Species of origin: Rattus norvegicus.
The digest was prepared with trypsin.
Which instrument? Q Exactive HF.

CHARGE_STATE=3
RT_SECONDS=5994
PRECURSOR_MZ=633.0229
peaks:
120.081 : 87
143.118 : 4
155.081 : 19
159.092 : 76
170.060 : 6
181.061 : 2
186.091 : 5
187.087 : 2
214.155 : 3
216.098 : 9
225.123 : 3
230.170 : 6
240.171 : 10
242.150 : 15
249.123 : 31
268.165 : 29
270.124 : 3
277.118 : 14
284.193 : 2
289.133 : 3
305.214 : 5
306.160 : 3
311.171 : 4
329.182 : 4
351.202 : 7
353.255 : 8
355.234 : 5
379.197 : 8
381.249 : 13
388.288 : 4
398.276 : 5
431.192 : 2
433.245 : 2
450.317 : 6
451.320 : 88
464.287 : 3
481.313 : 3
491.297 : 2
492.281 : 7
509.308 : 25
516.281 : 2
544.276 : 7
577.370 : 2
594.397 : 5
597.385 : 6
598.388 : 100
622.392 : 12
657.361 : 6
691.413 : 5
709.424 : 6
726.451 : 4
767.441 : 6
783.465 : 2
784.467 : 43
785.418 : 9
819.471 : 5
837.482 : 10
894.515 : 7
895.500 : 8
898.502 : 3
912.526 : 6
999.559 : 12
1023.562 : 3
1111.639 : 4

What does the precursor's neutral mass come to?
Evaluating 3 × (m/z − 1.00728) gives 1896.047 Da.

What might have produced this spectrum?
FEPGILQLSQWFK(tmtpro)
Assignment confidence: near certain
Lower-ranked matches: none close

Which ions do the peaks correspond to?
y1 451.32, y2 598.39, y3 784.47, y4 912.53, y5 999.56, b2 277.12, b4 431.19, b5 544.28, b6 657.36, b7 785.42, b8 898.50, y3-NH3 767.44, y4-H2O 894.52, y4-NH3 895.50, a2 249.12, a5 516.28, int PG 155.08, int LQ-CO 214.16, int SQ 216.10, int LQ 242.15, int PGI 268.17, int QLS-H2O 311.17, int QLS 329.18, int ILQ 355.23, int PGIL 381.25, int PGILQ 509.31, int PGILQL 622.39, immonium F 120.08, immonium W 159.09, intact tag 305.21

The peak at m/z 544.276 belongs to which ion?
m/z 544.276 represents b5, namely the first 5 residues (FEPGI), charge 1+.